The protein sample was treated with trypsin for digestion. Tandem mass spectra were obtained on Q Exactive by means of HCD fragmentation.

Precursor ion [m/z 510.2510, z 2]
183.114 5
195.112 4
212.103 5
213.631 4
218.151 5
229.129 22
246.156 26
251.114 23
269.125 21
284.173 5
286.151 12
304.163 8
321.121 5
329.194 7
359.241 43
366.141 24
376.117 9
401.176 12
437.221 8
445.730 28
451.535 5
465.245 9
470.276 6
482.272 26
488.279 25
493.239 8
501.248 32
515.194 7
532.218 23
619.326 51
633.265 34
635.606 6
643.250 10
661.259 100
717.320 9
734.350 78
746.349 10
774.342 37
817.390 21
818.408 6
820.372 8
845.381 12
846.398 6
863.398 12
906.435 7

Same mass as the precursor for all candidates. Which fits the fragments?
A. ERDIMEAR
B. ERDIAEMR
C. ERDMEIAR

Option C: ERDMEIAR. Matched b and y fragment ions: 8 for A, 6 for B and 12 for C.

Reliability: very strong, 99%
Explained peaks: 661.259 -> b5; 734.350 -> y6; 619.326 -> y5; 359.241 -> y3; 774.342 -> b6; 633.265 -> a5; 501.248 -> p-H2O++; 445.730 -> y7++; 246.156 -> y2; 488.279 -> y4; 532.218 -> b4; 229.129 -> y2-NH3; 269.125 -> b2-NH3; 817.390 -> a7; 845.381 -> b7; 286.151 -> b2; 401.176 -> b3; 643.250 -> b5-H2O; 746.349 -> a6; 717.320 -> y6-NH3; 376.117 -> internal-DME; 437.221 -> y7-NH3++; 515.194 -> b4-NH3; 470.276 -> y4-H2O